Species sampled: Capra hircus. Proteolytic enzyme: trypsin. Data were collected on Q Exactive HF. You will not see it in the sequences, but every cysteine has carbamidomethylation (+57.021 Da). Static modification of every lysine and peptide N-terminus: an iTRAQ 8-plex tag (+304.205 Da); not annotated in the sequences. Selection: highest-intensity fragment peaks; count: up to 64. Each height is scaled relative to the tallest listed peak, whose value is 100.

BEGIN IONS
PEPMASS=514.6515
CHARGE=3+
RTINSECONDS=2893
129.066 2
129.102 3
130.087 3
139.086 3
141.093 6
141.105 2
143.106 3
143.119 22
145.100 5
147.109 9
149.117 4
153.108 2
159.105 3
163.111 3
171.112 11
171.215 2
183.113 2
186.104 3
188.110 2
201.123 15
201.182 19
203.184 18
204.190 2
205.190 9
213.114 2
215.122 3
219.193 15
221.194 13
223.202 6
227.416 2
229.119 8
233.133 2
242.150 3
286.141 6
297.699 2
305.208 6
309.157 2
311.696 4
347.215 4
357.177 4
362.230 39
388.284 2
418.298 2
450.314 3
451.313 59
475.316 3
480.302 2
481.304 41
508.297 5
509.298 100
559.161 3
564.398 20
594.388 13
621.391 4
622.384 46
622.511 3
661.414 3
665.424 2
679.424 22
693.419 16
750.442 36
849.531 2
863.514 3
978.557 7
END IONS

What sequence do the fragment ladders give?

The precursor ion at m/z 514.6515 carries charge 3+, so its neutral mass is 1540.933 Da.

For the y series, read from the C-terminus and start from water plus a proton (19.018):
y1 451.313: +432.295 = K(+304.21)
y2 564.398: +113.085 = L/I
y3 679.424: +115.026 = D
y5 849.531: +170.107 = a gap, perhaps A + V, or G + L/I
Last y ion to whole peptide (MH+): 692.41 = a gap, not read here

Reading the b ions from the N-terminus, with a proton (1.007) as the start:
b1 362.230: +361.223 = G with the terminal +304.21
b2 509.298: +147.068 = F
b3 622.384: +113.086 = L/I
b4 693.419: +71.035 = A
b5 750.442: +57.023 = G
b6 863.514: +113.072 = L/I
b7 978.557: +115.043 = D
Last b -> MH+ - H2O (whole peptide): 545.37 = a gap, perhaps K(+304.21) + L/I

Match: GFIAGIDLK, calculated mass 1540.944 Da. Caveat: nothing in these steps tells L from I.

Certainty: very high
Fragment matches:
| m/z | ion |
|---|---|
| 129.066 | AG internal |
| 171.112 | GI internal |
| 242.150 | IAG internal |
| 305.208 | cleaved tag |
| 357.177 | AGID internal |
| 362.230 | b1 |
| 451.313 | y1 |
| 481.304 | a2 |
| 509.298 | b2 |
| 564.398 | y2 |
| 594.388 | a3 |
| 622.384 | b3 |
| 661.414 | y3-H2O |
| 665.424 | a4 |
| 679.424 | y3 |
| 693.419 | b4 |
| 750.442 | b5 |
| 849.531 | y5 |
| 863.514 | b6 |
| 978.557 | b7 |